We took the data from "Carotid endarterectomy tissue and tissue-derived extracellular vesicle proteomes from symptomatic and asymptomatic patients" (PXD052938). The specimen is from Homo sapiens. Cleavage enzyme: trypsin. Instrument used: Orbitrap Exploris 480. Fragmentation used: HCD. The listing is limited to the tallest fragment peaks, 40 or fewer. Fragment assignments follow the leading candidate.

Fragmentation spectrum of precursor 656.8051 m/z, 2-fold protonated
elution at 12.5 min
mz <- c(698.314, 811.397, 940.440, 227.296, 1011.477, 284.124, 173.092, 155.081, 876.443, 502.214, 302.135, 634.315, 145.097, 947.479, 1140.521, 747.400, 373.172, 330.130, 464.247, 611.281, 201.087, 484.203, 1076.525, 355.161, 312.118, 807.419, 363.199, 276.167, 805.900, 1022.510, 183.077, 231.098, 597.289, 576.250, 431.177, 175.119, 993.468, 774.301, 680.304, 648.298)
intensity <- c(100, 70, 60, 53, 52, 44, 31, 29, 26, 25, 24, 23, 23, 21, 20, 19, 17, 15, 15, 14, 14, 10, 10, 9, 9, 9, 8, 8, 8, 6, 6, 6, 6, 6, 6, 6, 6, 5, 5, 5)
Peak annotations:
175.12 → y1 +R
276.17 → y2 +T
363.20 → y3 +S
464.25 → y4 +T
611.28 → y5 +M(ox)
698.31 → y6 +S
811.40 → y7 +I
940.44 → y8 +E
1011.48 → y9 +A
1140.52 → y10 +E
173.09 → b2 +AT
302.14 → b3 +E
373.17 → b4 +A
502.21 → b5 +E
634.32 → y6-CH4SO
680.30 → y6-H2O
747.40 → y7-CH4SO
876.44 → y8-CH4SO
947.48 → y9-CH4SO
993.47 → y9-H2O
1076.53 → y10-CH4SO
155.08 → b2-H2O
284.12 → b3-H2O
355.16 → b4-H2O
484.20 → b5-H2O
597.29 → b6-H2O
145.10 → a2
648.30 → parent-NH3 2+
183.08 → EA-H2O internal
201.09 → EA internal
231.10 → TE internal
312.12 → EAE-H2O internal
330.13 → EAE internal
431.18 → TEAE internal
Assignment: ATEAEISM(ox)TSTR, near certain
PTMs: oxidation on M8 | Formula: C51H89N15O23S | Calculated monoisotopic mass: 1311.5976 Da | Error: -1.5 ppm | Explained intensity: 90% | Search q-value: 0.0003 | Protein: Protein AMBP (AMBP, P02760) | Protein positions: 74-85 | Protein's organism: Homo sapiens | Neutral mass: 1311.596 Da | Peptide ends: one end was not made by the enzyme